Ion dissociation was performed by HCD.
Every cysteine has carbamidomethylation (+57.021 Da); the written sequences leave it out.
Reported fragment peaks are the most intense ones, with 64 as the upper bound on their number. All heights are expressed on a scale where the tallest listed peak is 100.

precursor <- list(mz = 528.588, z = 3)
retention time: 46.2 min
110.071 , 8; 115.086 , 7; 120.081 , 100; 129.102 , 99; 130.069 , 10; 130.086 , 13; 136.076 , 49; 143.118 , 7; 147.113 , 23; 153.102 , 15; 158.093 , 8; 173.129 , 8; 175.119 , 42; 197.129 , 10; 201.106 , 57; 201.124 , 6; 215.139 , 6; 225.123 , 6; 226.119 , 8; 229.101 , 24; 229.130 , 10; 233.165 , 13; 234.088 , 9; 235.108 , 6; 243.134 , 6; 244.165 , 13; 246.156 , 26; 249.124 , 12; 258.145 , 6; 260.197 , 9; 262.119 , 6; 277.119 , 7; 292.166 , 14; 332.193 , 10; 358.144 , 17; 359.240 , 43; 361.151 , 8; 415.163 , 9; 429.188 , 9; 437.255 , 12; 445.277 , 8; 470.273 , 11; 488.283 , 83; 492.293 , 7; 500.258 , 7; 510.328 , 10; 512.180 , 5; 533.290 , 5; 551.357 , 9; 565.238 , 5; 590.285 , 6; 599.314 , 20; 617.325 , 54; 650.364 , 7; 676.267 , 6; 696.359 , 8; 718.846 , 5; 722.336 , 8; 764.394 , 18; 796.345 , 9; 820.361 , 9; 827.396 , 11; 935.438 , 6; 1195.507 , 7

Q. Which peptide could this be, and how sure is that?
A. YKPMEGNFEEIAR, probability 0.98

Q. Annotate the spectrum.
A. immonium F (120.081) | immonium Y (136.076) | y1-17 (158.093) | y1 (175.119) | internal PM-28 (201.106) | internal EI-28 (215.139) | internal EI-18 (225.123) | internal PM (229.101) | y2-17 (229.130) | internal EI (243.134) | y2 (246.156) | internal FE-28 (249.124) | internal NF (262.119) | internal FE (277.119) | b2 (292.166) | internal PME (358.144) | y3 (359.240) | internal PMEG (415.163) | y4-18 (470.273) | y4 (488.283) | y5-18 (599.314) | y5 (617.325) | y6 (764.394) | b7 (820.361)